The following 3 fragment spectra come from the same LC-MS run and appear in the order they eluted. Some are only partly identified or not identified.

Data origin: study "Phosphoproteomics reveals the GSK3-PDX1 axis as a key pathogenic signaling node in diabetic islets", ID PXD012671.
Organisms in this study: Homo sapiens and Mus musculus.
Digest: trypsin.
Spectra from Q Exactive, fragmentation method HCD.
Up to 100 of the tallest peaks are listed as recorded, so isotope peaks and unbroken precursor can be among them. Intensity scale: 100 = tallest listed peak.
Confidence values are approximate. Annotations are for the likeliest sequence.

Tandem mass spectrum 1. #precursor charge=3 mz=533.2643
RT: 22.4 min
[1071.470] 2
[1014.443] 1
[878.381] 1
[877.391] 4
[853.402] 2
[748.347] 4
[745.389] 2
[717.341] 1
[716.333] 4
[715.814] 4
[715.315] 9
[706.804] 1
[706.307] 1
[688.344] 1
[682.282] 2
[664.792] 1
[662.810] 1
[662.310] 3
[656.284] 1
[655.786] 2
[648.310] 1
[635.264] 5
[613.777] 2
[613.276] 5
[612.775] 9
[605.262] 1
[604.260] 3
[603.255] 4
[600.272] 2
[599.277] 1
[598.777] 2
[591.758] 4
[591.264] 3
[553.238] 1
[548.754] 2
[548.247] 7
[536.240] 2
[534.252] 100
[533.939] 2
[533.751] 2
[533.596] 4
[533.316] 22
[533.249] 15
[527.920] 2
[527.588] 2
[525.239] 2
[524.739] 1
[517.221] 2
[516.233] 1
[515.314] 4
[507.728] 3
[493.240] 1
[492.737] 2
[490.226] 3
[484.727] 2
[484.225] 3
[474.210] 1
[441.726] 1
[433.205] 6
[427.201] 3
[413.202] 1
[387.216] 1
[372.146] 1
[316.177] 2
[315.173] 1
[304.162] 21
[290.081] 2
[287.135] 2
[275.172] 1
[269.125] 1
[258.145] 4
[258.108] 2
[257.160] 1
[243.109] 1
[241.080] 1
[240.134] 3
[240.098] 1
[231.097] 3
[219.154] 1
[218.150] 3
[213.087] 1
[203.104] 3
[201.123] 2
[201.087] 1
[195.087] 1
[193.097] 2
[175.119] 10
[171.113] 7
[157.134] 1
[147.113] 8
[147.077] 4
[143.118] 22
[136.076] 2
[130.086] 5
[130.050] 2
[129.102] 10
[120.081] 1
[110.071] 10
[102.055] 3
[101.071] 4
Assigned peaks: 147.113 y1, 275.172 y2, 316.177 y5^2, 745.389 y6, 441.726 y7^2, 474.210 b3, 603.255 b4, 716.333 b5, 853.402 b6, 427.201 b6^2, 484.225 b7^2, 548.247 b8^2, 612.775 b9^2, 662.310 b10^2, 129.102 y1-H2O, 130.086 y1-NH3, 257.160 y2-H2O, 258.145 y2-NH3, 433.205 y7-NH3^2, 688.344 a5, 527.588 precursor-NH3^3, 101.071 Q immonium, 102.055 E immonium, 110.071 H immonium, 484.727 b7^2 isotope, 527.920 precursor-NH3^3 isotope, 604.260 b4 isotope, 605.262 b4 2nd isotope, 613.276 b9^2 isotope, 613.777 b9^2 2nd isotope, 662.810 b10^2 isotope, 717.341 b5 isotope
Best match: [Carbamidomethyl]-RMEELHNQEVQK
Match confidence: weak
Alternative assignments: RM[Carbamidomethyl]EELHNQEVQK (very weak); RME[Carbamidomethyl]ELHNQEVQK (very weak)
Positional isomers that this scan does not fully resolve.
Precursor neutral mass: 1596.771 Da

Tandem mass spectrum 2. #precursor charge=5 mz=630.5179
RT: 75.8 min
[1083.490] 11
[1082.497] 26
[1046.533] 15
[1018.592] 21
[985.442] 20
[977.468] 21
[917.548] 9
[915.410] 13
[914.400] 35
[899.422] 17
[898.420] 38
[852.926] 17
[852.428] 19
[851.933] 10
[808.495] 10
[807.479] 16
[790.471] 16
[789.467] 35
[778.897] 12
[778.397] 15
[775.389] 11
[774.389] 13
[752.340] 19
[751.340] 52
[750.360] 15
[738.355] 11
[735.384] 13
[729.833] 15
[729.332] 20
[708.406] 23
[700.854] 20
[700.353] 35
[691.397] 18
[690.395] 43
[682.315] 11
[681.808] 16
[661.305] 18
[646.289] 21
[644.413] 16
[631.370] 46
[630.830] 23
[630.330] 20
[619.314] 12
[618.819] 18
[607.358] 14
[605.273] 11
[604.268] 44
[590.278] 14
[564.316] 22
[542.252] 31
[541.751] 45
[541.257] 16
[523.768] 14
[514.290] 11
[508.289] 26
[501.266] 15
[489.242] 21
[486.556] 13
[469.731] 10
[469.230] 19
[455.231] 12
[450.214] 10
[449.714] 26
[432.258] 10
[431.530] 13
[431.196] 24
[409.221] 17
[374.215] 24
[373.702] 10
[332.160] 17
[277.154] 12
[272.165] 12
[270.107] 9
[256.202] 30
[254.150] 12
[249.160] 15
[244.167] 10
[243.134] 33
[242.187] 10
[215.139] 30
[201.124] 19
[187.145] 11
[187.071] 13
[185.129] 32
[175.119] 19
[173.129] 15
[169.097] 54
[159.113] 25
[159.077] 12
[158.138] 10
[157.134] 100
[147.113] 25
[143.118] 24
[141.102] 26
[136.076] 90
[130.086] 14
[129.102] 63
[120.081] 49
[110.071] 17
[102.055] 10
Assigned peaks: 147.113 y1, 898.420 y8, 449.714 y8^2, 729.332 y13^2, 486.556 y13^3, 700.353 y19^3, 185.129 b2, 272.165 b3, 661.305 b6, 774.389 b7, 469.230 b8^2, 129.102 y1-H2O, 130.086 y1-NH3, 541.257 y10-NH3^2, 254.150 b3-H2O, 157.134 a2, 244.167 a3, 102.055 E immonium, 110.071 H immonium, 136.076 Y immonium, 158.138 a2 isotope, 450.214 y8^2 isotope, 469.731 b8^2 isotope, 729.833 y13^2 isotope, 775.389 b7 isotope, 899.422 y8 isotope
Best match: ALSDHHIYLEGTLLKPN[Deamidated]M[Oxidation]VTPGHAC[Carbamidomethyl]TQK
Match confidence: moderate
Alternative assignments: ALSDHHIYLEGTLLKP[Oxidation]N[Deamidated]MVTPGHAC[Carbamidomethyl]TQK (very weak)
Positional isomers that this scan does not fully resolve.
Protein: Fructose-bisphosphate aldolase A (ALDOA, P04075); Precursor neutral mass: 3147.553 Da

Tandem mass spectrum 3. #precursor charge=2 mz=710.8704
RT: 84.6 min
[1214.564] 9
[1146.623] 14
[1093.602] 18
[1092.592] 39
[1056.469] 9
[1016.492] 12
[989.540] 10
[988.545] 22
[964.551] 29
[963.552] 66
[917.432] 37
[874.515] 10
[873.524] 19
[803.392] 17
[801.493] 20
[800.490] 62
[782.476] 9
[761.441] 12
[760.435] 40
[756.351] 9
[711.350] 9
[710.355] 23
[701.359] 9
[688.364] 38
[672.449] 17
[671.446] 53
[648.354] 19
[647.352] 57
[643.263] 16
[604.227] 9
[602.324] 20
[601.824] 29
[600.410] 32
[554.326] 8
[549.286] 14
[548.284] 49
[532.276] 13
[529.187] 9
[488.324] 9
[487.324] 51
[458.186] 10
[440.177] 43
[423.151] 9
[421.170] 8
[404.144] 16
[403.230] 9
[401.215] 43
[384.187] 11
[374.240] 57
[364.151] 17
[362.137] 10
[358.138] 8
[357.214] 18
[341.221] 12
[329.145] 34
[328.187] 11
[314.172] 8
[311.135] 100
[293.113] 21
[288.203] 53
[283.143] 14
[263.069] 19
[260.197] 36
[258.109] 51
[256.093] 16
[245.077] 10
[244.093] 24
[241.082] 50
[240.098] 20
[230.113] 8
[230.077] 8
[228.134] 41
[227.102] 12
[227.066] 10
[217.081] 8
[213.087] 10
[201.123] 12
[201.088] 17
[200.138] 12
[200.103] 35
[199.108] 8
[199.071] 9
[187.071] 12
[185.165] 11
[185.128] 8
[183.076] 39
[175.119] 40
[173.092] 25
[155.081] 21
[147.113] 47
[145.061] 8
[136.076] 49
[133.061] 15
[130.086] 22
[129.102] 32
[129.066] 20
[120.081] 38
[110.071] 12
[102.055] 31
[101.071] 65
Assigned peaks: 147.113 y1, 260.197 y2, 374.240 y3, 487.324 y4, 600.410 y5, 671.446 y6, 800.490 y7, 963.552 y8, 1092.592 y9, 201.088 b2, 329.145 b3, 458.186 b4, 129.102 y1-H2O, 130.086 y1-NH3, 357.214 y3-NH3, 782.476 y7-H2O, 601.824 y10-H2O^2, 183.076 b2-H2O, 311.135 b3-H2O, 440.177 b4-H2O, 604.227 b5-NH3, 102.055 a1, 173.092 a2, 314.172 int. EAL, 341.221 int. LLN, 364.151 int. YEA, 421.170 int. QEY, 101.071 Q immonium, 136.076 Y immonium, 488.324 y4 isotope, 602.324 y10-H2O^2 isotope, 672.449 y6 isotope, 801.493 y7 isotope, 964.551 y8 isotope, 1093.602 y9 isotope
Best match: Q[Deamidated]AQEYEALLNIK
Match confidence: strong
Precursor neutral mass: 1419.726 Da